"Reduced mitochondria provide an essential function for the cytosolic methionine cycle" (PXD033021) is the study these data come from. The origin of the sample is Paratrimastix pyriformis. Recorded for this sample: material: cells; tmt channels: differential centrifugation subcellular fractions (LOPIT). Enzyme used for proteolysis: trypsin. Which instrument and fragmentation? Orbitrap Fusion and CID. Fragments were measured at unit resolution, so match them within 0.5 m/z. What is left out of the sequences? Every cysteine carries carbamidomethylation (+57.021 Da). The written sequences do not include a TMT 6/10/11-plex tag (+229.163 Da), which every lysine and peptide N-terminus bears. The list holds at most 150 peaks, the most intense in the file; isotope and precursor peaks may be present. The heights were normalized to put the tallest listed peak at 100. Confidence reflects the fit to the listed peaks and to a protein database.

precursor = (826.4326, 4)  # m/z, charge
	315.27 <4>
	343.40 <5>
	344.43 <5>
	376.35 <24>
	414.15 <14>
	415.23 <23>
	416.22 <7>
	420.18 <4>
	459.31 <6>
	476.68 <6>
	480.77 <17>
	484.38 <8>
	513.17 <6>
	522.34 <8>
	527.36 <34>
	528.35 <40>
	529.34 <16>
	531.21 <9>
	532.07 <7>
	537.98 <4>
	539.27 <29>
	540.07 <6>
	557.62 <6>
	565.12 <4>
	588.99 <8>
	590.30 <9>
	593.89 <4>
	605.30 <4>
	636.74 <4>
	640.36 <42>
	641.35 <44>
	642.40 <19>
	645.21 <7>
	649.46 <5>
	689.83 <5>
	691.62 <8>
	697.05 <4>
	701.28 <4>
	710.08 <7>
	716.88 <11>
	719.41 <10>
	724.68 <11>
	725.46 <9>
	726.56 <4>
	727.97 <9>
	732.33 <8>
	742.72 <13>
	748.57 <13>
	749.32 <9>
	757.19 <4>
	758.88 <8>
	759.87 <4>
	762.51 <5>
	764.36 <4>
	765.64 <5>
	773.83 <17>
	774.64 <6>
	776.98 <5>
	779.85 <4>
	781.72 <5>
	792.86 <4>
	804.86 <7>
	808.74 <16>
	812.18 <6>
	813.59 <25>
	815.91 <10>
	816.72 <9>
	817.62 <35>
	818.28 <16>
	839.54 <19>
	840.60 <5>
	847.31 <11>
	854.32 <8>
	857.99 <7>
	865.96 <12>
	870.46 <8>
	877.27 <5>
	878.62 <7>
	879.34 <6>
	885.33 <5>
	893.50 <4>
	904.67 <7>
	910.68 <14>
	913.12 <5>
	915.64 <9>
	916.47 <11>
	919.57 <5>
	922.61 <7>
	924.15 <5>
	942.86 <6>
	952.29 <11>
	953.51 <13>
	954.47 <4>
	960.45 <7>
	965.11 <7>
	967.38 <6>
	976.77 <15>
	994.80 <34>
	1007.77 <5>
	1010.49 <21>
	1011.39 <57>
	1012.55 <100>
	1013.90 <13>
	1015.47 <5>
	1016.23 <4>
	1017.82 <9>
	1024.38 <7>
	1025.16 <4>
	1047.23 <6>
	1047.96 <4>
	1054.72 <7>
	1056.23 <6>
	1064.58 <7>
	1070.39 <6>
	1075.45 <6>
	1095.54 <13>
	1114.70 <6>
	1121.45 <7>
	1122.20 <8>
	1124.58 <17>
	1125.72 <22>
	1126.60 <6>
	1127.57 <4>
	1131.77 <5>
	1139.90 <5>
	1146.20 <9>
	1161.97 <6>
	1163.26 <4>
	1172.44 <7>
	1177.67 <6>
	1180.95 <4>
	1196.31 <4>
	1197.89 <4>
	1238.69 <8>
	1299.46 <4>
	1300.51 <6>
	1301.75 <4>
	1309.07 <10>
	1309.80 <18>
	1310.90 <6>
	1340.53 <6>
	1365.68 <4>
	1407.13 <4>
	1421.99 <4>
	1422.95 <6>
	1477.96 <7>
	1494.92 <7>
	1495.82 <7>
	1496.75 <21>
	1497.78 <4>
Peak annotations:
* 376.35 = y1
* 539.27 = y2
* 839.54 = y4
* 910.68 = y5
* 1095.54 = y8
* 528.35 = b3
* 865.96 = b14-H2O(2+)
* 994.80 = b17-H2O(2+)
* 529.34 = b3 M+1
* 540.07 = y2 M+1
* 840.60 = y4 M+1
Candidates, best first: {"NLAFTALTNDQQTTGTVTTAGGANWYK": 0.99}
Modified residues: only the fixed ones
Elemental formula: C140[13C]8H230N36[15N]2O47
Theoretical neutral mass: 3301.6985 Da
Precursor mass error: +0.9 ppm
Share of listed intensity explained: 14%
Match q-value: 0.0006
Stretches of unproven order: N1-A3, F4-T19, A20-G22, N24-W25